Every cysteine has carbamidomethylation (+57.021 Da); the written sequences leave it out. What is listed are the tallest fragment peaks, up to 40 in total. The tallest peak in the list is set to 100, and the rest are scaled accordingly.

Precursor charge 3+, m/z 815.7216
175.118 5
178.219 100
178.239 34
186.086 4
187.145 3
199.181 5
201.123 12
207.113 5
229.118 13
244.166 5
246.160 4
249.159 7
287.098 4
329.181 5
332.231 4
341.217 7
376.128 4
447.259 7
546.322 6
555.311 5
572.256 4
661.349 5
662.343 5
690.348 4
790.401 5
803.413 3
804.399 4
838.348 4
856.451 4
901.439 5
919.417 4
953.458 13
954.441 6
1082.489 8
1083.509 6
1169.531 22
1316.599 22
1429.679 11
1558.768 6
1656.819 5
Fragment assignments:
332.231 → y3 +GKK
447.259 → y4 +D
546.322 → y5 +V
661.349 → y6 +D
790.401 → y7 +E
953.458 → y8 +Y
1082.489 → y9 +E
1169.531 → y10 +S
1316.599 → y11 +F
1429.679 → y12 +I
1656.819 → y15 +GGI
229.118 → b2 +VE
201.123 → a2
329.181 → internal TGGI
341.217 → internal GGII
376.128 → internal CTGG
ID: VEEGLCTGGIIFSEYEDVDGKK
ID confidence: 0.99
Modified residues: only the fixed ones | Mass error: +0.5 ppm | Species: Arabidopsis thaliana | Residues the ladder does not order: V1-E2, E3-T7, G8-I10, G20-K22

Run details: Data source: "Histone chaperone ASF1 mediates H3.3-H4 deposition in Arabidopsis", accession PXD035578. Taxonomy: Arabidopsis thaliana. Protein digestion was performed with trypsin. The fragments were produced by HCD.